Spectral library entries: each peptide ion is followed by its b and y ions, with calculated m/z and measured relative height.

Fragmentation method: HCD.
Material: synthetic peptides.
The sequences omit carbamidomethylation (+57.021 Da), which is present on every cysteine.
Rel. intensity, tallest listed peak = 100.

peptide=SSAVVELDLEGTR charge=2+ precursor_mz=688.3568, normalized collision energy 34
175.071  6 (b2)
175.119  9 (y1)
246.108  52 (b3)
276.167  2 (y2)
333.188  22 (y3)
345.177  27 (b4)
444.245  4 (b5)
462.231  9 (y4)
573.288  2 (b6)
575.315  45 (y5)
690.342  28 (y6)
803.426  40 (y7)
932.468  78 (y8)
1031.537  100 (y9)
1130.605  17 (y10)
1201.642  5 (y11)

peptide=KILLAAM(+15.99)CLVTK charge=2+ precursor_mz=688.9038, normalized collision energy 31
147.113  29 (y1)
242.186  36 (b2)
248.160  58 (y2)
347.229  22 (y3)
355.270  31 (b3)
379.236  2 (b7^2)
459.251  7 (b8^2)
460.313  7 (y4)
468.354  33 (b4)
511.772  4 (y9^2)
515.793  4 (b9^2)
539.392  22 (b5)
568.314  4 (y10^2)
610.429  9 (b6)
620.344  16 (y5)
757.464  4 (b7)
767.379  18 (y6)
838.416  53 (y7)
909.453  100 (y8)
917.495  11 (b8)
1022.537  62 (y9)
1030.579  13 (b9)
1129.647  18 (b10)
1135.621  100 (y10)
1230.695  7 (b11)
1248.705  27 (y11)

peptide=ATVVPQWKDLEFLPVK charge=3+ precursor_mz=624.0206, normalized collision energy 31
147.113  12 (y1)
173.092  24 (b2)
246.181  3 (y2)
272.160  12 (b3)
343.234  63 (y3)
371.229  5 (b4)
456.318  6 (y4)
603.386  6 (y5)
637.861  4 (y10^2)
701.890  4 (y11^2)
732.429  5 (y6)
750.417  100 (y12^2)
799.951  20 (y13^2)
845.513  4 (y7)
849.485  5 (y14^2)
960.540  8 (y8)
1088.635  7 (y9)
1274.714  11 (y10)
1402.773  1 (y11)
1499.826  3 (y12)